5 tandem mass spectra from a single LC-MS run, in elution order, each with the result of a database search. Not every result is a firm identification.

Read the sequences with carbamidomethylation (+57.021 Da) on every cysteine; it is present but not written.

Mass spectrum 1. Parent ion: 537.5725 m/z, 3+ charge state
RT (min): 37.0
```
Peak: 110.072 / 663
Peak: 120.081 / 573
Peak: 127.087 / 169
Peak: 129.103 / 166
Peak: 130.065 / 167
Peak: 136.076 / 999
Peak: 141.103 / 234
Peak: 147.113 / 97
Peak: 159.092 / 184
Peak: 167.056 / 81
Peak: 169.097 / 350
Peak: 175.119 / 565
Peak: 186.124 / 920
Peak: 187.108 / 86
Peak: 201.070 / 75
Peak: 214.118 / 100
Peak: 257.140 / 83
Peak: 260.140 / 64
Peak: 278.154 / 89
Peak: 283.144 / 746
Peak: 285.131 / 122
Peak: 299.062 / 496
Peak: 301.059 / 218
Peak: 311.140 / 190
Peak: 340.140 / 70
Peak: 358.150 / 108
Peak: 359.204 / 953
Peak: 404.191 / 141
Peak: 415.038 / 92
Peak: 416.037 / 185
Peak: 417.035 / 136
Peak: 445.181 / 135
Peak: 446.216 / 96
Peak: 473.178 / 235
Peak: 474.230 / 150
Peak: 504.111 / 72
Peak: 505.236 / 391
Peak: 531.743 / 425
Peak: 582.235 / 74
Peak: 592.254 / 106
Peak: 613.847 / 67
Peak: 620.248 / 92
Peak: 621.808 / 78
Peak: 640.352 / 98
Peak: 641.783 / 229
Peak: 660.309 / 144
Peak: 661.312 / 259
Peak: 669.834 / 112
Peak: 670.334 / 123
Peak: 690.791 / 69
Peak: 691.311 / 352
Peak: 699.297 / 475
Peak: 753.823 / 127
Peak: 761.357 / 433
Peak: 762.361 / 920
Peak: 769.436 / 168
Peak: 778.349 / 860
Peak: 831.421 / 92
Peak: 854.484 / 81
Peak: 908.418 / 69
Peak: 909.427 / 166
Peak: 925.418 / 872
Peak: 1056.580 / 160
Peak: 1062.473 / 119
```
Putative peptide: NVDGYHFSWTNDR (firm)
PTMs: none; Species: Homo sapiens
Interpreted peaks:
```
Peak: 110.072 / 663 Imm-H
Peak: 120.081 / 573 Imm-F
Peak: 127.087 / 169 none
Peak: 129.103 / 166 none
Peak: 130.065 / 167 none
Peak: 136.076 / 999 Imm-Y
Peak: 141.103 / 234 none
Peak: 147.113 / 97 none
Peak: 159.092 / 184 Imm-W
Peak: 167.056 / 81 none
Peak: 169.097 / 350 none
Peak: 175.119 / 565 y_1
Peak: 186.124 / 920 a_2
Peak: 187.108 / 86 none
Peak: 201.070 / 75 none
Peak: 214.118 / 100 b_2
Peak: 257.140 / 83 none
Peak: 260.140 / 64 none
Peak: 278.154 / 89 none
Peak: 283.144 / 746 none
Peak: 285.131 / 122 none
Peak: 299.062 / 496 none
Peak: 301.059 / 218 none
Peak: 311.140 / 190 b_3-H2O
Peak: 340.140 / 70 none
Peak: 358.150 / 108 internal-GYH
Peak: 359.204 / 953 none
Peak: 404.191 / 141 y_3
Peak: 415.038 / 92 none
Peak: 416.037 / 185 none
Peak: 417.035 / 136 none
Peak: 445.181 / 135 none
Peak: 446.216 / 96 none
Peak: 473.178 / 235 internal-DGYH
Peak: 474.230 / 150 none
Peak: 504.111 / 72 none
Peak: 505.236 / 391 y_4
Peak: 531.743 / 425 y_8(2+)
Peak: 582.235 / 74 none
Peak: 592.254 / 106 none
Peak: 613.847 / 67 none
Peak: 620.248 / 92 none
Peak: 621.808 / 78 none
Peak: 640.352 / 98 none
Peak: 641.783 / 229 y_10(2+)
Peak: 660.309 / 144 none
Peak: 661.312 / 259 none
Peak: 669.834 / 112 none
Peak: 670.334 / 123 none
Peak: 690.791 / 69 y_11-NH3(2+)
Peak: 691.311 / 352 y_5
Peak: 699.297 / 475 y_11(2+)
Peak: 753.823 / 127 none
Peak: 761.357 / 433 none
Peak: 762.361 / 920 none
Peak: 769.436 / 168 none
Peak: 778.349 / 860 y_6
Peak: 831.421 / 92 none
Peak: 854.484 / 81 none
Peak: 908.418 / 69 none
Peak: 909.427 / 166 none
Peak: 925.418 / 872 y_7
Peak: 1056.580 / 160 none
Peak: 1062.473 / 119 y_8
```

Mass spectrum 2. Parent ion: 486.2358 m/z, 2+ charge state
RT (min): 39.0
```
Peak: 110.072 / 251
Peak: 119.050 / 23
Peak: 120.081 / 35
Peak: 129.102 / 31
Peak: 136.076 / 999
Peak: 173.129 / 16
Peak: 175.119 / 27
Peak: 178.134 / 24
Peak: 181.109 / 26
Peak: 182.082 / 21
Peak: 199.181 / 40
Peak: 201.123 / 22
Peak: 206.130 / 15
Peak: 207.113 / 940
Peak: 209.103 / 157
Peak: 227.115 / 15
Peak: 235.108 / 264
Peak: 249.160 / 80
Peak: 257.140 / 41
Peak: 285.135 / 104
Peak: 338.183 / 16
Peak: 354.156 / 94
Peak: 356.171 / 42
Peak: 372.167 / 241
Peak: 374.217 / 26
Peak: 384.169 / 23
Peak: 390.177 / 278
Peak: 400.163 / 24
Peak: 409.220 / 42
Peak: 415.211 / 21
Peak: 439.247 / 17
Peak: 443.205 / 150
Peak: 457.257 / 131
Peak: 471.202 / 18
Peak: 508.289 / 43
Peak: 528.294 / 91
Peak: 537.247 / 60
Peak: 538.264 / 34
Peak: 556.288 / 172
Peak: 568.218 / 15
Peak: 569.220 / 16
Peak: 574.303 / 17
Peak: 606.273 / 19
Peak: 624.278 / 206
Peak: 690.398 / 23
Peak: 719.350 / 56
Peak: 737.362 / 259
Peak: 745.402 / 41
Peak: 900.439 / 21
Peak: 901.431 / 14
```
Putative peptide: AYLSFHAY (firm)
PTMs: none; Species: Homo sapiens
Interpreted peaks:
```
Peak: 110.072 / 251 Imm-H
Peak: 119.050 / 23 none
Peak: 120.081 / 35 Imm-F
Peak: 129.102 / 31 none
Peak: 136.076 / 999 Imm-Y
Peak: 173.129 / 16 internal-LS-CO
Peak: 175.119 / 27 none
Peak: 178.134 / 24 none
Peak: 181.109 / 26 internal-HA-CO
Peak: 182.082 / 21 y_1
Peak: 199.181 / 40 none
Peak: 201.123 / 22 internal-LS
Peak: 206.130 / 15 none
Peak: 207.113 / 940 a_2
Peak: 209.103 / 157 internal-HA
Peak: 227.115 / 15 none
Peak: 235.108 / 264 b_2
Peak: 249.160 / 80 none
Peak: 257.140 / 41 internal-FH-CO
Peak: 285.135 / 104 internal-FH
Peak: 338.183 / 16 none
Peak: 354.156 / 94 none
Peak: 356.171 / 42 internal-FHA
Peak: 372.167 / 241 y_3-H2O
Peak: 374.217 / 26 none
Peak: 384.169 / 23 none
Peak: 390.177 / 278 y_3
Peak: 400.163 / 24 none
Peak: 409.220 / 42 none
Peak: 415.211 / 21 none
Peak: 439.247 / 17 none
Peak: 443.205 / 150 internal-SFHA
Peak: 457.257 / 131 none
Peak: 471.202 / 18 none
Peak: 508.289 / 43 none
Peak: 528.294 / 91 none
Peak: 537.247 / 60 y_4
Peak: 538.264 / 34 none
Peak: 556.288 / 172 none
Peak: 568.218 / 15 none
Peak: 569.220 / 16 none
Peak: 574.303 / 17 none
Peak: 606.273 / 19 y_5-H2O
Peak: 624.278 / 206 y_5
Peak: 690.398 / 23 none
Peak: 719.350 / 56 b_6
Peak: 737.362 / 259 y_6
Peak: 745.402 / 41 none
Peak: 900.439 / 21 none
Peak: 901.431 / 14 none
```

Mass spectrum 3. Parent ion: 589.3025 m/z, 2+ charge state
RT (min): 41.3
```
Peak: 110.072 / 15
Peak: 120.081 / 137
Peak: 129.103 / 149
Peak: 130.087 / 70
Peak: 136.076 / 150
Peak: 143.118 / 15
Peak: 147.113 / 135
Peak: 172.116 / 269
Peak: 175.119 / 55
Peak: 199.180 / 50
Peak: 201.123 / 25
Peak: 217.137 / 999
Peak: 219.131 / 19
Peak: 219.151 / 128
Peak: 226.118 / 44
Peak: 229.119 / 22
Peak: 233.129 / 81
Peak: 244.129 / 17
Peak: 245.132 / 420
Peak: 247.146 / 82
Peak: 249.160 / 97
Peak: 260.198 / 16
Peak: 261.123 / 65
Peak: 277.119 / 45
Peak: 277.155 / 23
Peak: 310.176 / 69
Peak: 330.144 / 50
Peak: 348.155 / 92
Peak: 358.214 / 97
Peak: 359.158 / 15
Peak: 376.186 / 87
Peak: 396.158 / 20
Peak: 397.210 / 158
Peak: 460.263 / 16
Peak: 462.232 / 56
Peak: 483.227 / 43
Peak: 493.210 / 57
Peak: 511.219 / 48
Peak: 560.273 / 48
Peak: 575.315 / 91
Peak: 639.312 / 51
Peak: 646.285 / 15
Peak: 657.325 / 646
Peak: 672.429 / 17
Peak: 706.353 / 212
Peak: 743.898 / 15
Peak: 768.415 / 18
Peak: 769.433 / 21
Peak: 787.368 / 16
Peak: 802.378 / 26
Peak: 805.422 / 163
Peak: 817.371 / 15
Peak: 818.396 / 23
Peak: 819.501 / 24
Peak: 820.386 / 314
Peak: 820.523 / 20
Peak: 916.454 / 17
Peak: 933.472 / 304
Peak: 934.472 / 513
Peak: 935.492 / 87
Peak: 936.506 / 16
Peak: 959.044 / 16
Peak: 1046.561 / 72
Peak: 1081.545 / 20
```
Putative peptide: MLLYPYSYK (firm)
PTMs: none; Species: Homo sapiens
Interpreted peaks:
```
Peak: 110.072 / 15 none
Peak: 120.081 / 137 none
Peak: 129.103 / 149 y_1-H2O
Peak: 130.087 / 70 y_1-NH3
Peak: 136.076 / 150 Imm-Y
Peak: 143.118 / 15 none
Peak: 147.113 / 135 y_1
Peak: 172.116 / 269 none
Peak: 175.119 / 55 none
Peak: 199.180 / 50 none
Peak: 201.123 / 25 none
Peak: 217.137 / 999 a_2
Peak: 219.131 / 19 none
Peak: 219.151 / 128 none
Peak: 226.118 / 44 none
Peak: 229.119 / 22 none
Peak: 233.129 / 81 internal-YP-CO
Peak: 244.129 / 17 none
Peak: 245.132 / 420 b_2
Peak: 247.146 / 82 none
Peak: 249.160 / 97 internal-LY-CO
Peak: 260.198 / 16 none
Peak: 261.123 / 65 internal-YP
Peak: 277.119 / 45 none
Peak: 277.155 / 23 internal-LY
Peak: 310.176 / 69 y_2
Peak: 330.144 / 50 internal-PYS-H2O
Peak: 348.155 / 92 internal-PYS
Peak: 358.214 / 97 b_3
Peak: 359.158 / 15 none
Peak: 376.186 / 87 none
Peak: 396.158 / 20 none
Peak: 397.210 / 158 y_3
Peak: 460.263 / 16 none
Peak: 462.232 / 56 none
Peak: 483.227 / 43 none
Peak: 493.210 / 57 none
Peak: 511.219 / 48 internal-YPYS
Peak: 560.273 / 48 y_4
Peak: 575.315 / 91 none
Peak: 639.312 / 51 y_5-H2O
Peak: 646.285 / 15 none
Peak: 657.325 / 646 y_5
Peak: 672.429 / 17 none
Peak: 706.353 / 212 none
Peak: 743.898 / 15 none
Peak: 768.415 / 18 none
Peak: 769.433 / 21 none
Peak: 787.368 / 16 none
Peak: 802.378 / 26 y_6-H2O
Peak: 805.422 / 163 none
Peak: 817.371 / 15 none
Peak: 818.396 / 23 none
Peak: 819.501 / 24 none
Peak: 820.386 / 314 y_6
Peak: 820.523 / 20 none
Peak: 916.454 / 17 y_7-NH3
Peak: 933.472 / 304 y_7
Peak: 934.472 / 513 none
Peak: 935.492 / 87 none
Peak: 936.506 / 16 none
Peak: 959.044 / 16 none
Peak: 1046.561 / 72 y_8
Peak: 1081.545 / 20 none
```

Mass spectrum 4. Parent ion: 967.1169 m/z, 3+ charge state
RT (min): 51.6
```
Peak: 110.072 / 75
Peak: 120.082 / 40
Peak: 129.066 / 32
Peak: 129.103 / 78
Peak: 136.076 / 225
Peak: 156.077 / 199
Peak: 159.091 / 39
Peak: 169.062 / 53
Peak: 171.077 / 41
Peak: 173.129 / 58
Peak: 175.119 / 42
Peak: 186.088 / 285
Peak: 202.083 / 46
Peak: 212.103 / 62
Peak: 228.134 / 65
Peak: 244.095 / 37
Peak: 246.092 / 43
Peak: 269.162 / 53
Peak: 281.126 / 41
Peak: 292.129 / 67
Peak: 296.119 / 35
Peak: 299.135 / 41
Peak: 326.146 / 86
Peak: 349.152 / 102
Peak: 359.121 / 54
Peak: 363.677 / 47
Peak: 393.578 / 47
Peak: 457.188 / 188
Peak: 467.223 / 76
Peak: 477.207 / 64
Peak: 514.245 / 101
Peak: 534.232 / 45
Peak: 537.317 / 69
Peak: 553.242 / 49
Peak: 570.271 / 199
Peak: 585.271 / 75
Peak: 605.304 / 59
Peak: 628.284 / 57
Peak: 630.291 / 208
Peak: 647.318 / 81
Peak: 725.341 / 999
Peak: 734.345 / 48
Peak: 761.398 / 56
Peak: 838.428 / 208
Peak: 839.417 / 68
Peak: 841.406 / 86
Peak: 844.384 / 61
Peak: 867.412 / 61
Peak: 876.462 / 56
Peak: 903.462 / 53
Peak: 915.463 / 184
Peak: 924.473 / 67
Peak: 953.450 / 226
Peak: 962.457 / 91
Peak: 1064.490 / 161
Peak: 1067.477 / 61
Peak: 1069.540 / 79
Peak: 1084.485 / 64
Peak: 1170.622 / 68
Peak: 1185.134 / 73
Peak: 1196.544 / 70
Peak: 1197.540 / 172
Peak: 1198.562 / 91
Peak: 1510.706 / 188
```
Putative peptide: GQYQGLSQDPNSLSNLDQDLPNNMIH with an M+1 precursor (good)
PTMs: none; Species: Homo sapiens
Interpreted peaks:
```
Peak: 110.072 / 75 Imm-H
Peak: 120.082 / 40 none
Peak: 129.066 / 32 none
Peak: 129.103 / 78 none
Peak: 136.076 / 225 Imm-Y
Peak: 156.077 / 199 y_1
Peak: 159.091 / 39 none
Peak: 169.062 / 53 b_2-NH3
Peak: 171.077 / 41 none
Peak: 173.129 / 58 none
Peak: 175.119 / 42 none
Peak: 186.088 / 285 b_2
Peak: 202.083 / 46 internal-NS
Peak: 212.103 / 62 internal-PN
Peak: 228.134 / 65 internal-NL
Peak: 244.095 / 37 internal-QD
Peak: 246.092 / 43 internal-NM
Peak: 269.162 / 53 y_2
Peak: 281.126 / 41 internal-PNS-H2O
Peak: 292.129 / 67 internal-QY
Peak: 296.119 / 35 none
Peak: 299.135 / 41 internal-PNS
Peak: 326.146 / 86 internal-PNN
Peak: 349.152 / 102 b_3
Peak: 359.121 / 54 internal-DQD
Peak: 363.677 / 47 none
Peak: 393.578 / 47 none
Peak: 457.188 / 188 internal-PNNM
Peak: 467.223 / 76 none
Peak: 477.207 / 64 b_4
Peak: 514.245 / 101 y_4
Peak: 534.232 / 45 b_5
Peak: 537.317 / 69 none
Peak: 553.242 / 49 none
Peak: 570.271 / 199 internal-PNNMI
Peak: 585.271 / 75 none
Peak: 605.304 / 59 none
Peak: 628.284 / 57 y_5
Peak: 630.291 / 208 b_6-NH3
Peak: 647.318 / 81 b_6
Peak: 725.341 / 999 y_6
Peak: 734.345 / 48 b_7
Peak: 761.398 / 56 none
Peak: 838.428 / 208 y_7
Peak: 839.417 / 68 none
Peak: 841.406 / 86 none
Peak: 844.384 / 61 b_8-H2O
Peak: 867.412 / 61 none
Peak: 876.462 / 56 none
Peak: 903.462 / 53 none
Peak: 915.463 / 184 none
Peak: 924.473 / 67 none
Peak: 953.450 / 226 y_8
Peak: 962.457 / 91 none
Peak: 1064.490 / 161 y_9-NH3
Peak: 1067.477 / 61 none
Peak: 1069.540 / 79 none
Peak: 1084.485 / 64 none
Peak: 1170.622 / 68 none
Peak: 1185.134 / 73 none
Peak: 1196.544 / 70 y_10
Peak: 1197.540 / 172 y_10 isotope
Peak: 1198.562 / 91 none
Peak: 1510.706 / 188 y_13
```

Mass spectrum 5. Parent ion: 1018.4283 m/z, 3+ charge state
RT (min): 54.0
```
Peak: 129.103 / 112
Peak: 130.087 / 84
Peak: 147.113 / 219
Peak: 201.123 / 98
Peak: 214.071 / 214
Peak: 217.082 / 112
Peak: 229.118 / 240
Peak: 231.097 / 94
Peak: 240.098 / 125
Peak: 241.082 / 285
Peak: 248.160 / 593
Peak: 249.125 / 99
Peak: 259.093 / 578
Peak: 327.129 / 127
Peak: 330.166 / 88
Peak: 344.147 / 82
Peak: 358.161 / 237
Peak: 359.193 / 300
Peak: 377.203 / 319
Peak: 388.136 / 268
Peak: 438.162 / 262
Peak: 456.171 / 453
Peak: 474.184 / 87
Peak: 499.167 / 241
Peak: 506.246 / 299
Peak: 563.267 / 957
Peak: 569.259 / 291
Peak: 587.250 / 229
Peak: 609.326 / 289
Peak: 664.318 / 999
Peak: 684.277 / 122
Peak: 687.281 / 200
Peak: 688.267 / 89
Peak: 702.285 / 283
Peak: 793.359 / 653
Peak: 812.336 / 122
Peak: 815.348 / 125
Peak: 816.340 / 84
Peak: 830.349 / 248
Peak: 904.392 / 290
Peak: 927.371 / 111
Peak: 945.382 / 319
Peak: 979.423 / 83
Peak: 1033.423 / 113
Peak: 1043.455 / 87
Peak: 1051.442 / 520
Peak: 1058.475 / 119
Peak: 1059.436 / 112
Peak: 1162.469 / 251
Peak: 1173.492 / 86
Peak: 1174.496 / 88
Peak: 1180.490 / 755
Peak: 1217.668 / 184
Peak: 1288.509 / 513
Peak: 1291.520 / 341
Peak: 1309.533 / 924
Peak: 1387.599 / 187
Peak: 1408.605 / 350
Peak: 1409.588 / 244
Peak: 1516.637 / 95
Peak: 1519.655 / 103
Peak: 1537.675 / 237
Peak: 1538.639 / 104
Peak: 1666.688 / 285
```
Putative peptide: KEQSELDQDLDDVEEVEEEETGEETK with an M+1 precursor (speculative); else KEQSELDQ(deam)DLDDVEEVEEEETGEETK (speculative); else KEQ(deam)SELDQDLDDVEEVEEEETGEETK (speculative)
Species: Homo sapiens
Interpreted peaks (top candidate):
```
Peak: 129.103 / 112 y_1-H2O
Peak: 130.087 / 84 y_1-NH3
Peak: 147.113 / 219 y_1
Peak: 201.123 / 98 internal-LD-CO
Peak: 214.071 / 214 none
Peak: 217.082 / 112 internal-SE
Peak: 229.118 / 240 internal-LD
Peak: 231.097 / 94 internal-ET
Peak: 240.098 / 125 none
Peak: 241.082 / 285 internal-EE-H2O
Peak: 248.160 / 593 y_2
Peak: 249.125 / 99 none
Peak: 259.093 / 578 internal-EE
Peak: 327.129 / 127 none
Peak: 330.166 / 88 internal-SEL
Peak: 344.147 / 82 internal-DLD
Peak: 358.161 / 237 internal-ELD
Peak: 359.193 / 300 y_3-H2O
Peak: 377.203 / 319 y_3
Peak: 388.136 / 268 internal-EEE
Peak: 438.162 / 262 none
Peak: 456.171 / 453 none
Peak: 474.184 / 87 internal-EQSE
Peak: 499.167 / 241 none
Peak: 506.246 / 299 y_4
Peak: 563.267 / 957 y_5
Peak: 569.259 / 291 none
Peak: 587.250 / 229 none
Peak: 609.326 / 289 none
Peak: 664.318 / 999 y_6
Peak: 684.277 / 122 none
Peak: 687.281 / 200 none
Peak: 688.267 / 89 none
Peak: 702.285 / 283 none
Peak: 793.359 / 653 y_7
Peak: 812.336 / 122 none
Peak: 815.348 / 125 none
Peak: 816.340 / 84 none
Peak: 830.349 / 248 none
Peak: 904.392 / 290 y_8-H2O
Peak: 927.371 / 111 none
Peak: 945.382 / 319 none
Peak: 979.423 / 83 none
Peak: 1033.423 / 113 y_9-H2O
Peak: 1043.455 / 87 none
Peak: 1051.442 / 520 y_9
Peak: 1058.475 / 119 none
Peak: 1059.436 / 112 none
Peak: 1162.469 / 251 y_10-H2O
Peak: 1173.492 / 86 none
Peak: 1174.496 / 88 none
Peak: 1180.490 / 755 y_10
Peak: 1217.668 / 184 none
Peak: 1288.509 / 513 none
Peak: 1291.520 / 341 none
Peak: 1309.533 / 924 none
Peak: 1387.599 / 187 none
Peak: 1408.605 / 350 y_12
Peak: 1409.588 / 244 none
Peak: 1516.637 / 95 none
Peak: 1519.655 / 103 none
Peak: 1537.675 / 237 none
Peak: 1538.639 / 104 none
Peak: 1666.688 / 285 none
```

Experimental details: The sample material stems from Homo sapiens. Ion dissociation was performed by HCD.